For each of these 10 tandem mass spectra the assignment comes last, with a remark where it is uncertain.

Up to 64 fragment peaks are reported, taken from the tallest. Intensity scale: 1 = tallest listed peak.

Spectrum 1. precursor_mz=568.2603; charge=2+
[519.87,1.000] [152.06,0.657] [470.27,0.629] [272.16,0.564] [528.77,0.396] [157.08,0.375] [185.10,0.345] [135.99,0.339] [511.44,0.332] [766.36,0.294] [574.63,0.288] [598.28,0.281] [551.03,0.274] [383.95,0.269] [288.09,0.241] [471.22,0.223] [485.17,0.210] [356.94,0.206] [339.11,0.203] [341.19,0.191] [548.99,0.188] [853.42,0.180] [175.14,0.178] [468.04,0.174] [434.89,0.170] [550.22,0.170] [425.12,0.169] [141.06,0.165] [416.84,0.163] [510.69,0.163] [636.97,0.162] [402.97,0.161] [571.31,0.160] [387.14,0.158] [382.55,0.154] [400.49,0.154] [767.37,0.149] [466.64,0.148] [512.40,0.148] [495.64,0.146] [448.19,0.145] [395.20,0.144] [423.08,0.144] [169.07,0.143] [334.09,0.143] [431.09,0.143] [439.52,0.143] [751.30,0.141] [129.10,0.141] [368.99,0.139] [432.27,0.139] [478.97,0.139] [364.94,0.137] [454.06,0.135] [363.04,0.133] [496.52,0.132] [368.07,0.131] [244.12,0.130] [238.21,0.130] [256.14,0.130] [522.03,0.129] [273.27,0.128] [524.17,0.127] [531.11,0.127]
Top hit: SPSPALSGS(ph)PR
ID confidence: 90%
Other possibilities: SPSPALS(ph)GSPR (5%)
Localization is not certain.
Fragment ions, taking the likeliest candidate:
[519.87,1.000] [unknown] [152.06,0.657] [unknown] [470.27,0.629] [unknown] [272.16,0.564] [y2 or b3] [528.77,0.396] [unknown] [157.08,0.375] [a2] [185.10,0.345] [b2] [135.99,0.339] [unknown] [511.44,0.332] [unknown] [766.36,0.294] [b9-H3PO4 or y8-H3PO4] [574.63,0.288] [unknown] [598.28,0.281] [y6-H3PO4] [551.03,0.274] [unknown] [383.95,0.269] [unknown] [288.09,0.241] [unknown] [471.22,0.223] [unknown] [485.17,0.210] [y5-H3PO4] [356.94,0.206] [unknown] [339.11,0.203] [unknown] [341.19,0.191] [y3-H3PO4 or a4] [548.99,0.188] [unknown] [853.42,0.180] [y9-H3PO4] [175.14,0.178] [y1] [468.04,0.174] [unknown] [434.89,0.170] [unknown] [550.22,0.170] [unknown] [425.12,0.169] [unknown] [141.06,0.165] [unknown] [416.84,0.163] [unknown] [510.69,0.163] [unknown] [636.97,0.162] [unknown] [402.97,0.161] [unknown] [571.31,0.160] [unknown] [387.14,0.158] [unknown] [382.55,0.154] [unknown] [400.49,0.154] [unknown] [767.37,0.149] [unknown] [466.64,0.148] [unknown] [512.40,0.148] [unknown] [495.64,0.146] [unknown] [448.19,0.145] [unknown] [395.20,0.144] [unknown] [423.08,0.144] [unknown] [169.07,0.143] [unknown] [334.09,0.143] [unknown] [431.09,0.143] [unknown] [439.52,0.143] [unknown] [751.30,0.141] [unknown] [129.10,0.141] [unknown] [368.99,0.139] [unknown] [432.27,0.139] [unknown] [478.97,0.139] [unknown] [364.94,0.137] [unknown] [454.06,0.135] [unknown] [363.04,0.133] [unknown] [496.52,0.132] [unknown] [368.07,0.131] [unknown] [244.12,0.130] [a3] [238.21,0.130] [unknown] [256.14,0.130] [unknown] [522.03,0.129] [unknown] [273.27,0.128] [unknown] [524.17,0.127] [unknown] [531.11,0.127] [unknown]

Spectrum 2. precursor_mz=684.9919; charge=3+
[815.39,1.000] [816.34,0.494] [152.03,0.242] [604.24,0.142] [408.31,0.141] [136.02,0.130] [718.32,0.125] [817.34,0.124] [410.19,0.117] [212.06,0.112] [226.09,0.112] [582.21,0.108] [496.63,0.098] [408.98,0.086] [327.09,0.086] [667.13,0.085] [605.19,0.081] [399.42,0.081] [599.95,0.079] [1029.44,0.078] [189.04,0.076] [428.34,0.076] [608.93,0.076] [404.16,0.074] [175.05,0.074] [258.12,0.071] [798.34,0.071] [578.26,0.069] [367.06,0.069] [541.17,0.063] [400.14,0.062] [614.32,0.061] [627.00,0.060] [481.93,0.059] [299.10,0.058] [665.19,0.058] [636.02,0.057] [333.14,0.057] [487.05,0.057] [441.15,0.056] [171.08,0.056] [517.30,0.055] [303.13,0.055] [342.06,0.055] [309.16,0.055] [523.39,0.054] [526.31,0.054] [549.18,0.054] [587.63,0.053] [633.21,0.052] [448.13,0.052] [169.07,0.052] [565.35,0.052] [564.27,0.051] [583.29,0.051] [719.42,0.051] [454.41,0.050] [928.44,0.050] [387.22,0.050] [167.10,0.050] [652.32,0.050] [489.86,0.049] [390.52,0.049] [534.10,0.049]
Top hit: STSSS(ph)PAPTQTLPNSITQR
ID confidence: 55%
Other possibilities: STS(ph)SSPAPTQTLPNSITQR (15%); STSS(ph)SPAPTQTLPNSITQR (15%); STSSSPAPT(ph)QTLPNSITQR (5%)
Localization is not certain.
Fragment ions, taking the likeliest candidate:
[815.39,1.000] [y7] [816.34,0.494] [y7 13C] [152.03,0.242] [y2++] [604.24,0.142] [y5] [408.31,0.141] [y7++] [136.02,0.130] [unknown] [718.32,0.125] [y6] [817.34,0.124] [unknown] [410.19,0.117] [unknown] [212.06,0.112] [unknown] [226.09,0.112] [unknown] [582.21,0.108] [unknown] [496.63,0.098] [unknown] [408.98,0.086] [unknown] [327.09,0.086] [unknown] [667.13,0.085] [unknown] [605.19,0.081] [unknown] [399.42,0.081] [unknown] [599.95,0.079] [unknown] [1029.44,0.078] [y9] [189.04,0.076] [b2] [428.34,0.076] [unknown] [608.93,0.076] [unknown] [404.16,0.074] [y3] [175.05,0.074] [y1] [258.12,0.071] [b3-H2O] [798.34,0.071] [unknown] [578.26,0.069] [unknown] [367.06,0.069] [unknown] [541.17,0.063] [unknown] [400.14,0.062] [unknown] [614.32,0.061] [unknown] [627.00,0.060] [unknown] [481.93,0.059] [unknown] [299.10,0.058] [unknown] [665.19,0.058] [unknown] [636.02,0.057] [unknown] [333.14,0.057] [unknown] [487.05,0.057] [unknown] [441.15,0.056] [unknown] [171.08,0.056] [b2-H2O] [517.30,0.055] [y4] [303.13,0.055] [y2] [342.06,0.055] [unknown] [309.16,0.055] [unknown] [523.39,0.054] [unknown] [526.31,0.054] [unknown] [549.18,0.054] [unknown] [587.63,0.053] [unknown] [633.21,0.052] [unknown] [448.13,0.052] [unknown] [169.07,0.052] [unknown] [565.35,0.052] [unknown] [564.27,0.051] [unknown] [583.29,0.051] [unknown] [719.42,0.051] [y6 13C] [454.41,0.050] [unknown] [928.44,0.050] [y8] [387.22,0.050] [unknown] [167.10,0.050] [unknown] [652.32,0.050] [unknown] [489.86,0.049] [unknown] [390.52,0.049] [unknown] [534.10,0.049] [unknown]

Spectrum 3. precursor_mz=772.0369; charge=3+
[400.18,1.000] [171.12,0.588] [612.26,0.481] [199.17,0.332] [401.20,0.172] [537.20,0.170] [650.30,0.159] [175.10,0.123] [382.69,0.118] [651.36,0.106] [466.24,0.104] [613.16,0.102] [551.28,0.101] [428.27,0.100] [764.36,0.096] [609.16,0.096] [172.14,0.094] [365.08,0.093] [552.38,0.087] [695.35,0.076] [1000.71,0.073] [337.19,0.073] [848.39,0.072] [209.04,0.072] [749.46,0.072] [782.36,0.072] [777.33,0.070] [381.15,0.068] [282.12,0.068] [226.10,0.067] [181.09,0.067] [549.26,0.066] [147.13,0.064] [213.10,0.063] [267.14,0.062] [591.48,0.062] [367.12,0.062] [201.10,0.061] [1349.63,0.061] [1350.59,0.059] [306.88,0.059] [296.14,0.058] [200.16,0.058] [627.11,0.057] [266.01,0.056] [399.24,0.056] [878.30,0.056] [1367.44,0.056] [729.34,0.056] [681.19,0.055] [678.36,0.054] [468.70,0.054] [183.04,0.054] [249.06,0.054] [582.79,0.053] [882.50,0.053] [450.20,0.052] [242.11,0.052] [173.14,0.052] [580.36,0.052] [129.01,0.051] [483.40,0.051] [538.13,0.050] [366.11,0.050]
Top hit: no confident match

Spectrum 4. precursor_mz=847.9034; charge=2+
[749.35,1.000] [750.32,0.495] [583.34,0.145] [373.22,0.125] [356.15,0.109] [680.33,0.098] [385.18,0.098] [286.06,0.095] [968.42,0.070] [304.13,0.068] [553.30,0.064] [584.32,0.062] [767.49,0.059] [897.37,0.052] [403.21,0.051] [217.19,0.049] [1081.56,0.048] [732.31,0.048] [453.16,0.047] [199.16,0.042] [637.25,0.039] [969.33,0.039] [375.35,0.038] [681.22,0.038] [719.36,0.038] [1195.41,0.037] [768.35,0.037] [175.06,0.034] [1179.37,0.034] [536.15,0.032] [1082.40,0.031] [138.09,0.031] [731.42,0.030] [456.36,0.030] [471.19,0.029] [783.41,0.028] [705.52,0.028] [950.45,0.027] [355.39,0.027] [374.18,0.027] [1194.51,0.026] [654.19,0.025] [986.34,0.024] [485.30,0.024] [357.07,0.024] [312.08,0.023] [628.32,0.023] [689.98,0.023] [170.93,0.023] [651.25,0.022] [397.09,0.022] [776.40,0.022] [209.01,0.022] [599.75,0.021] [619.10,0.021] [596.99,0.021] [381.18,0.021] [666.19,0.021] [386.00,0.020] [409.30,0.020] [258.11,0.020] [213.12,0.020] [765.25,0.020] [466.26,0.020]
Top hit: TDSVIIADQTPT(ph)PTR
ID confidence: 80%
Other possibilities: TDSVIIADQTPTPT(ph)R (20%)
Localization is not certain.
Fragment ions, taking the likeliest candidate:
[749.35,1.000] [unknown] [750.32,0.495] [unknown] [583.34,0.145] [unknown] [373.22,0.125] [y3] [356.15,0.109] [y3-NH3] [680.33,0.098] [unknown] [385.18,0.098] [b4-H2O] [286.06,0.095] [b3-H2O] [968.42,0.070] [y9-H3PO4] [304.13,0.068] [b3] [553.30,0.064] [y5-H3PO4] [584.32,0.062] [unknown] [767.49,0.059] [unknown] [897.37,0.052] [y8-H3PO4] [403.21,0.051] [b4] [217.19,0.049] [b2] [1081.56,0.048] [y10-H3PO4] [732.31,0.048] [unknown] [453.16,0.047] [unknown] [199.16,0.042] [b2-H2O] [637.25,0.039] [unknown] [969.33,0.039] [y9-H3PO4 13C] [375.35,0.038] [a4] [681.22,0.038] [unknown] [719.36,0.038] [unknown] [1195.41,0.037] [unknown] [768.35,0.037] [unknown] [175.06,0.034] [y1] [1179.37,0.034] [unknown] [536.15,0.032] [y4-H2O] [1082.40,0.031] [y10-H3PO4 13C] [138.09,0.031] [unknown] [731.42,0.030] [unknown] [456.36,0.030] [y4-H3PO4] [471.19,0.029] [unknown] [783.41,0.028] [unknown] [705.52,0.028] [unknown] [950.45,0.027] [unknown] [355.39,0.027] [unknown] [374.18,0.027] [y3 13C] [1194.51,0.026] [unknown] [654.19,0.025] [y6-H3PO4] [986.34,0.024] [unknown] [485.30,0.024] [unknown] [357.07,0.024] [y3-NH3 13C] [312.08,0.023] [unknown] [628.32,0.023] [unknown] [689.98,0.023] [unknown] [170.93,0.023] [unknown] [651.25,0.022] [y5] [397.09,0.022] [unknown] [776.40,0.022] [unknown] [209.01,0.022] [unknown] [599.75,0.021] [unknown] [619.10,0.021] [unknown] [596.99,0.021] [unknown] [381.18,0.021] [unknown] [666.19,0.021] [unknown] [386.00,0.020] [b4-H2O 13C] [409.30,0.020] [unknown] [258.11,0.020] [y2-H2O] [213.12,0.020] [unknown] [765.25,0.020] [unknown] [466.26,0.020] [unknown]

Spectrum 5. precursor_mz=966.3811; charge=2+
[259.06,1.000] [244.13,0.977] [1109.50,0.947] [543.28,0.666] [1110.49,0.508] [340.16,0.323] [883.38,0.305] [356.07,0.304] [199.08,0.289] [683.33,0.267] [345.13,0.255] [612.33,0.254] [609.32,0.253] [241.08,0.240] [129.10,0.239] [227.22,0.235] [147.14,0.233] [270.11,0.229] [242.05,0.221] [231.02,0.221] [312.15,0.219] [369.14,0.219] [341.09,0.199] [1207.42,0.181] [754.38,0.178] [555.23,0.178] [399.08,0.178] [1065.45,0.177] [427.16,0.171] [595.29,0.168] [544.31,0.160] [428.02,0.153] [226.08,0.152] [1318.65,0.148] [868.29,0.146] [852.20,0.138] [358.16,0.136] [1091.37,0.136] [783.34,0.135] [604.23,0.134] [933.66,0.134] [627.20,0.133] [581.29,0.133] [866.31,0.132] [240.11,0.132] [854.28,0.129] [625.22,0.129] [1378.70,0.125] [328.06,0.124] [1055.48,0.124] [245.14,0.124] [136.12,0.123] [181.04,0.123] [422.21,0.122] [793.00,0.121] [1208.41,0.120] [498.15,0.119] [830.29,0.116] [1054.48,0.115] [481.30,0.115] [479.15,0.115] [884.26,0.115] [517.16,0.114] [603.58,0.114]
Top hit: EEVAS(ph)EPEEAAS(ph)PTTPK
ID confidence: 98%
Fragment ions:
[259.06,1.000] [b2] [244.13,0.977] [y2] [1109.50,0.947] [y11-H3PO4] [543.28,0.666] [y5] [1110.49,0.508] [y10] [340.16,0.323] [b3-H2O] [883.38,0.305] [y9-H3PO4] [356.07,0.304] [unknown] [199.08,0.289] [unknown] [683.33,0.267] [y7-H3PO4] [345.13,0.255] [y3] [612.33,0.254] [y6-H3PO4] [609.32,0.253] [unknown] [241.08,0.240] [b2-H2O] [129.10,0.239] [y1-H2O] [227.22,0.235] [unknown] [147.14,0.233] [y1] [270.11,0.229] [unknown] [242.05,0.221] [unknown] [231.02,0.221] [a2] [312.15,0.219] [unknown] [369.14,0.219] [unknown] [341.09,0.199] [unknown] [1207.42,0.181] [y11] [754.38,0.178] [y8-H3PO4] [555.23,0.178] [unknown] [399.08,0.178] [unknown] [1065.45,0.177] [unknown] [427.16,0.171] [unknown] [595.29,0.168] [unknown] [544.31,0.160] [y5 13C] [428.02,0.153] [unknown] [226.08,0.152] [y2-H2O] [1318.65,0.148] [unknown] [868.29,0.146] [unknown] [852.20,0.138] [unknown] [358.16,0.136] [b3] [1091.37,0.136] [unknown] [783.34,0.135] [unknown] [604.23,0.134] [y11++] [933.66,0.134] [unknown] [627.20,0.133] [b6-H3PO4] [581.29,0.133] [unknown] [866.31,0.132] [unknown] [240.11,0.132] [unknown] [854.28,0.129] [unknown] [625.22,0.129] [unknown] [1378.70,0.125] [unknown] [328.06,0.124] [unknown] [1055.48,0.124] [unknown] [245.14,0.124] [unknown] [136.12,0.123] [unknown] [181.04,0.123] [unknown] [422.21,0.122] [unknown] [793.00,0.121] [unknown] [1208.41,0.120] [y11 13C] [498.15,0.119] [b5-H3PO4] [830.29,0.116] [unknown] [1054.48,0.115] [unknown] [481.30,0.115] [unknown] [479.15,0.115] [unknown] [884.26,0.115] [y9-H3PO4 13C] [517.16,0.114] [unknown] [603.58,0.114] [unknown]

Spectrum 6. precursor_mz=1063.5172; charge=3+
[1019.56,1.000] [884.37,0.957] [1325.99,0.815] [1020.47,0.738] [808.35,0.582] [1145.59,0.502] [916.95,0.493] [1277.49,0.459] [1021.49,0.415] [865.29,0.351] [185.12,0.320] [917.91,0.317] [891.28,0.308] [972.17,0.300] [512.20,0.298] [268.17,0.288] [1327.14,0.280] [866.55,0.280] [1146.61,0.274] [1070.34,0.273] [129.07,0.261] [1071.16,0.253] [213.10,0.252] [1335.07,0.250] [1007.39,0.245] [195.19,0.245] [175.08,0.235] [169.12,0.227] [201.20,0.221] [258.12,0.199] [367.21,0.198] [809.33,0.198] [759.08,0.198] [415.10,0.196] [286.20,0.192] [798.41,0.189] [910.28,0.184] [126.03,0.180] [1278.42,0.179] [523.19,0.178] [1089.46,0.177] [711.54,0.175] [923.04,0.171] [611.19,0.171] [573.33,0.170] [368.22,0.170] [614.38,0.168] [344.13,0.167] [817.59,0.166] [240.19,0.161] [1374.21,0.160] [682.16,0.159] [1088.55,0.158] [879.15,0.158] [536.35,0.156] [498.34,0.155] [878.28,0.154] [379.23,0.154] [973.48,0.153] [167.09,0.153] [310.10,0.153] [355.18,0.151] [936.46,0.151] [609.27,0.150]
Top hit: VEDPPPSTEPVAVEQLEKGS(ph)PGGPPPGWVR
ID confidence: 99%
Fragment ions:
[1019.56,1.000] [y10] [884.37,0.957] [y25+++ or y26-H3PO4+++] [1325.99,0.815] [y25++] [1020.47,0.738] [y10 13C] [808.35,0.582] [y7] [1145.59,0.502] [y12-H3PO4] [916.95,0.493] [y26+++] [1277.49,0.459] [y24++] [1021.49,0.415] [unknown] [865.29,0.351] [y8] [185.12,0.320] [unknown] [917.91,0.317] [unknown] [891.28,0.308] [unknown] [972.17,0.300] [y19-H3PO4++] [512.20,0.298] [unknown] [268.17,0.288] [unknown] [1327.14,0.280] [unknown] [866.55,0.280] [unknown] [1146.61,0.274] [y12-H3PO4 13C] [1070.34,0.273] [y20++ or y21-H3PO4++] [129.07,0.261] [unknown] [1071.16,0.253] [unknown] [213.10,0.252] [unknown] [1335.07,0.250] [unknown] [1007.39,0.245] [unknown] [195.19,0.245] [unknown] [175.08,0.235] [y1] [169.12,0.227] [unknown] [201.20,0.221] [unknown] [258.12,0.199] [unknown] [367.21,0.198] [unknown] [809.33,0.198] [y7 13C] [759.08,0.198] [unknown] [415.10,0.196] [unknown] [286.20,0.192] [unknown] [798.41,0.189] [unknown] [910.28,0.184] [unknown] [126.03,0.180] [unknown] [1278.42,0.179] [unknown] [523.19,0.178] [unknown] [1089.46,0.177] [unknown] [711.54,0.175] [y6] [923.04,0.171] [unknown] [611.19,0.171] [unknown] [573.33,0.170] [y12-H3PO4++] [368.22,0.170] [unknown] [614.38,0.168] [y5] [344.13,0.167] [b3] [817.59,0.166] [unknown] [240.19,0.161] [unknown] [1374.21,0.160] [unknown] [682.16,0.159] [unknown] [1088.55,0.158] [y11-H3PO4] [879.15,0.158] [unknown] [536.35,0.156] [unknown] [498.34,0.155] [unknown] [878.28,0.154] [unknown] [379.23,0.154] [unknown] [973.48,0.153] [b18++] [167.09,0.153] [unknown] [310.10,0.153] [unknown] [355.18,0.151] [unknown] [936.46,0.151] [unknown] [609.27,0.150] [unknown]

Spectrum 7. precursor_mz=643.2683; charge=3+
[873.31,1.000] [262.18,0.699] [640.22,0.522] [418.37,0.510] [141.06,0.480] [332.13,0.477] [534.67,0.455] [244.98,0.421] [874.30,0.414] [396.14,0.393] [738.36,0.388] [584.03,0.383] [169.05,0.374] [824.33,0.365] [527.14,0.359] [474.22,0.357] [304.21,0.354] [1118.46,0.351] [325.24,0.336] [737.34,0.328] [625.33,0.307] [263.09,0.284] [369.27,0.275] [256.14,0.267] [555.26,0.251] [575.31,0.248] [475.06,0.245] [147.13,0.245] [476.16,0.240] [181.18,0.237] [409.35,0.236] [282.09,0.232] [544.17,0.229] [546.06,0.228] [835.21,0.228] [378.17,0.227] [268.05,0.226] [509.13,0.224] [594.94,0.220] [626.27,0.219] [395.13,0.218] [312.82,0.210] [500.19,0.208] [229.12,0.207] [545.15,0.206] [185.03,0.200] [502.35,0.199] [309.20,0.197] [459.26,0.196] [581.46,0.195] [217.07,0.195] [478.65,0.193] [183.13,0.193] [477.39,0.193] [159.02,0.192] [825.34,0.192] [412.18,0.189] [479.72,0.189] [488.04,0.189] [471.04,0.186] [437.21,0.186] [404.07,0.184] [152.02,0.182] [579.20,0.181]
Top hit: none found

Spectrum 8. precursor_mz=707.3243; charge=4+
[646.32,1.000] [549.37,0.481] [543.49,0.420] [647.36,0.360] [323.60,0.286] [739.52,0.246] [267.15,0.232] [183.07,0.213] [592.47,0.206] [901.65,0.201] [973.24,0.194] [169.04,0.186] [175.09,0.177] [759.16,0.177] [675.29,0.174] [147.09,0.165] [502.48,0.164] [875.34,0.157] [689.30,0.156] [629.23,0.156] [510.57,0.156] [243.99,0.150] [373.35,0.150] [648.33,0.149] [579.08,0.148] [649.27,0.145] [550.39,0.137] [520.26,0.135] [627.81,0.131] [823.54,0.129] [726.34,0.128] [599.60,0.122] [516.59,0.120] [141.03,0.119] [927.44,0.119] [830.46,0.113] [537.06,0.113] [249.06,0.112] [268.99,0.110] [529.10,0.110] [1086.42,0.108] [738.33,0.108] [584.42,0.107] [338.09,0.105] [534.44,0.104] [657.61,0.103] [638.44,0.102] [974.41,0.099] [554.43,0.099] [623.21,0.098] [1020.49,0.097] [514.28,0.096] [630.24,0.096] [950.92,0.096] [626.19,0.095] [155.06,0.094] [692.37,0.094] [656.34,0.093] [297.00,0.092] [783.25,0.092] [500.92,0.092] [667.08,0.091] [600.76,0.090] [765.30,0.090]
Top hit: EHAT(ph)VEDEERDPSPVAGPALPPNYR
ID confidence: 50%
Other possibilities: EHATVEDEERDPS(ph)PVAGPALPPNYR (50%)
Localization is not certain.
Fragment ions, taking the likeliest candidate:
[646.32,1.000] [y5] [549.37,0.481] [y4] [543.49,0.420] [unknown] [647.36,0.360] [y5 13C] [323.60,0.286] [unknown] [739.52,0.246] [b13-H3PO4++] [267.15,0.232] [b2] [183.07,0.213] [unknown] [592.47,0.206] [unknown] [901.65,0.201] [b17-H3PO4++] [973.24,0.194] [unknown] [169.04,0.186] [unknown] [175.09,0.177] [y1] [759.16,0.177] [unknown] [675.29,0.174] [unknown] [147.09,0.165] [unknown] [502.48,0.164] [unknown] [875.34,0.157] [unknown] [689.30,0.156] [unknown] [629.23,0.156] [unknown] [510.57,0.156] [unknown] [243.99,0.150] [unknown] [373.35,0.150] [unknown] [648.33,0.149] [unknown] [579.08,0.148] [unknown] [649.27,0.145] [unknown] [550.39,0.137] [y4 13C] [520.26,0.135] [b5-H3PO4] [627.81,0.131] [unknown] [823.54,0.129] [unknown] [726.34,0.128] [unknown] [599.60,0.122] [unknown] [516.59,0.120] [unknown] [141.03,0.119] [unknown] [927.44,0.119] [y8] [830.46,0.113] [y7] [537.06,0.113] [unknown] [249.06,0.112] [b2-H2O] [268.99,0.110] [unknown] [529.10,0.110] [unknown] [1086.42,0.108] [unknown] [738.33,0.108] [unknown] [584.42,0.107] [unknown] [338.09,0.105] [y2 or b3] [534.44,0.104] [unknown] [657.61,0.103] [unknown] [638.44,0.102] [unknown] [974.41,0.099] [unknown] [554.43,0.099] [unknown] [623.21,0.098] [unknown] [1020.49,0.097] [unknown] [514.28,0.096] [unknown] [630.24,0.096] [unknown] [950.92,0.096] [unknown] [626.19,0.095] [unknown] [155.06,0.094] [unknown] [692.37,0.094] [unknown] [656.34,0.093] [unknown] [297.00,0.092] [unknown] [783.25,0.092] [unknown] [500.92,0.092] [unknown] [667.08,0.091] [unknown] [600.76,0.090] [unknown] [765.30,0.090] [unknown]

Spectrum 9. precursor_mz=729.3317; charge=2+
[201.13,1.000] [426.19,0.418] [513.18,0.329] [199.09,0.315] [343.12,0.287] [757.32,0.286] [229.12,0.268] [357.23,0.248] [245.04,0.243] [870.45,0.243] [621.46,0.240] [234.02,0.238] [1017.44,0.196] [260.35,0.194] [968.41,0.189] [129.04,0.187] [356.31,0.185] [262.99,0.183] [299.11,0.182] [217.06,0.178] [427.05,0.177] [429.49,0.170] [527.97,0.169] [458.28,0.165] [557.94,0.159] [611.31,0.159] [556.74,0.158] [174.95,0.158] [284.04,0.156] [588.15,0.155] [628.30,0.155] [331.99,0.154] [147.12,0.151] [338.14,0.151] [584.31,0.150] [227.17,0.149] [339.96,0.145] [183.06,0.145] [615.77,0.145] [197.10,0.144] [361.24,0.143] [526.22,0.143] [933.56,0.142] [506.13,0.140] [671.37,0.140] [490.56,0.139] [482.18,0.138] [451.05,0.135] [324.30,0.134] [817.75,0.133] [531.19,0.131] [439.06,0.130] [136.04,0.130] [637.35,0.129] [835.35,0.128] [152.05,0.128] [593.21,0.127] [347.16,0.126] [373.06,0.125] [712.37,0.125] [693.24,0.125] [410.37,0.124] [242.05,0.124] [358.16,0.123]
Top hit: DLNFLEDSPS(ph)LK
ID confidence: 60%
Other possibilities: DLNFLEDS(ph)PSLK (40%)
Localization is not certain.
Fragment ions, taking the likeliest candidate:
[201.13,1.000] [a2] [426.19,0.418] [y4-H3PO4] [513.18,0.329] [y5-H3PO4] [199.09,0.315] [unknown] [343.12,0.287] [b3] [757.32,0.286] [y7-H3PO4] [229.12,0.268] [b2] [357.23,0.248] [unknown] [245.04,0.243] [unknown] [870.45,0.243] [y8-H3PO4] [621.46,0.240] [unknown] [234.02,0.238] [unknown] [1017.44,0.196] [y9-H3PO4] [260.35,0.194] [unknown] [968.41,0.189] [y8] [129.04,0.187] [y1-H2O] [356.31,0.185] [unknown] [262.99,0.183] [unknown] [299.11,0.182] [unknown] [217.06,0.178] [unknown] [427.05,0.177] [unknown] [429.49,0.170] [unknown] [527.97,0.169] [unknown] [458.28,0.165] [unknown] [557.94,0.159] [unknown] [611.31,0.159] [y5] [556.74,0.158] [unknown] [174.95,0.158] [unknown] [284.04,0.156] [unknown] [588.15,0.155] [unknown] [628.30,0.155] [y6-H3PO4] [331.99,0.154] [unknown] [147.12,0.151] [y1] [338.14,0.151] [unknown] [584.31,0.150] [unknown] [227.17,0.149] [unknown] [339.96,0.145] [unknown] [183.06,0.145] [unknown] [615.77,0.145] [unknown] [197.10,0.144] [unknown] [361.24,0.143] [unknown] [526.22,0.143] [unknown] [933.56,0.142] [unknown] [506.13,0.140] [unknown] [671.37,0.140] [unknown] [490.56,0.139] [unknown] [482.18,0.138] [unknown] [451.05,0.135] [unknown] [324.30,0.134] [unknown] [817.75,0.133] [unknown] [531.19,0.131] [unknown] [439.06,0.130] [unknown] [136.04,0.130] [unknown] [637.35,0.129] [unknown] [835.35,0.128] [unknown] [152.05,0.128] [unknown] [593.21,0.127] [y5-H2O] [347.16,0.126] [unknown] [373.06,0.125] [unknown] [712.37,0.125] [unknown] [693.24,0.125] [unknown] [410.37,0.124] [unknown] [242.05,0.124] [unknown] [358.16,0.123] [unknown]

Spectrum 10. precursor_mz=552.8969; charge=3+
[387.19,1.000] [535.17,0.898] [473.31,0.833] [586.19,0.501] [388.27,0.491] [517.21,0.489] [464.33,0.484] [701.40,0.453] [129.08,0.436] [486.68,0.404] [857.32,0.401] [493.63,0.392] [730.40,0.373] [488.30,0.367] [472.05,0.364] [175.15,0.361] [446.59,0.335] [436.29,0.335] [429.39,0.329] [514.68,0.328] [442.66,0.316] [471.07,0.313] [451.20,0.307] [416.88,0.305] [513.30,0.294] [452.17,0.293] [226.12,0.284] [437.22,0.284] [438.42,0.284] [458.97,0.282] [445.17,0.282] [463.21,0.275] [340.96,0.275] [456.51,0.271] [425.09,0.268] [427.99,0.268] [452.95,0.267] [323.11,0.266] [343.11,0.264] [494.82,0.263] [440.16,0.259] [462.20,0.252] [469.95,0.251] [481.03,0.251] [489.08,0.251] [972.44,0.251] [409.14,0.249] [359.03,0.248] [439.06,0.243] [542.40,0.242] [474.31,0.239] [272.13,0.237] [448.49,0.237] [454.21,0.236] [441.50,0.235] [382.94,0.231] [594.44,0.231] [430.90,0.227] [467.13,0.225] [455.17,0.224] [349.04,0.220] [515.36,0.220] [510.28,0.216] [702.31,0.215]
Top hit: VDS(ph)SSEDGVDAKPDR
ID confidence: 50%
Other possibilities: VDSS(ph)SEDGVDAKPDR (40%); VDSSS(ph)EDGVDAKPDR (5%)
Localization is not certain.
Fragment ions, taking the likeliest candidate:
[387.19,1.000] [y3] [535.17,0.898] [unknown] [473.31,0.833] [unknown] [586.19,0.501] [y5] [388.27,0.491] [unknown] [517.21,0.489] [unknown] [464.33,0.484] [unknown] [701.40,0.453] [y6] [129.08,0.436] [unknown] [486.68,0.404] [y9++] [857.32,0.401] [b8 or y8] [493.63,0.392] [unknown] [730.40,0.373] [y14-H3PO4++] [488.30,0.367] [unknown] [472.05,0.364] [unknown] [175.15,0.361] [y1] [446.59,0.335] [unknown] [436.29,0.335] [unknown] [429.39,0.329] [y8++ or b8++] [514.68,0.328] [unknown] [442.66,0.316] [unknown] [471.07,0.313] [unknown] [451.20,0.307] [unknown] [416.88,0.305] [unknown] [513.30,0.294] [unknown] [452.17,0.293] [unknown] [226.12,0.284] [unknown] [437.22,0.284] [unknown] [438.42,0.284] [unknown] [458.97,0.282] [unknown] [445.17,0.282] [unknown] [463.21,0.275] [unknown] [340.96,0.275] [unknown] [456.51,0.271] [unknown] [425.09,0.268] [unknown] [427.99,0.268] [unknown] [452.95,0.267] [unknown] [323.11,0.266] [unknown] [343.11,0.264] [unknown] [494.82,0.263] [unknown] [440.16,0.259] [unknown] [462.20,0.252] [unknown] [469.95,0.251] [unknown] [481.03,0.251] [unknown] [489.08,0.251] [unknown] [972.44,0.251] [y9] [409.14,0.249] [unknown] [359.03,0.248] [unknown] [439.06,0.243] [unknown] [542.40,0.242] [y10-H2O++] [474.31,0.239] [unknown] [272.13,0.237] [y2-H2O] [448.49,0.237] [unknown] [454.21,0.236] [unknown] [441.50,0.235] [unknown] [382.94,0.231] [unknown] [594.44,0.231] [unknown] [430.90,0.227] [unknown] [467.13,0.225] [unknown] [455.17,0.224] [unknown] [349.04,0.220] [unknown] [515.36,0.220] [y4] [510.28,0.216] [unknown] [702.31,0.215] [unknown]

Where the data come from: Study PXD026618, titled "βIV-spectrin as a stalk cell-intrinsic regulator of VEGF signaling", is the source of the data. Taxonomy: Mus musculus. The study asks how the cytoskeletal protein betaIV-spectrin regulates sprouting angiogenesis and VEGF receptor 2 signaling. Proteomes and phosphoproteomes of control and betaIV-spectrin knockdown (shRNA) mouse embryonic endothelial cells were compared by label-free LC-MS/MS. MS instrument: Orbitrap Fusion Lumos. MS2 resolution: low (0.5 m/z tolerance).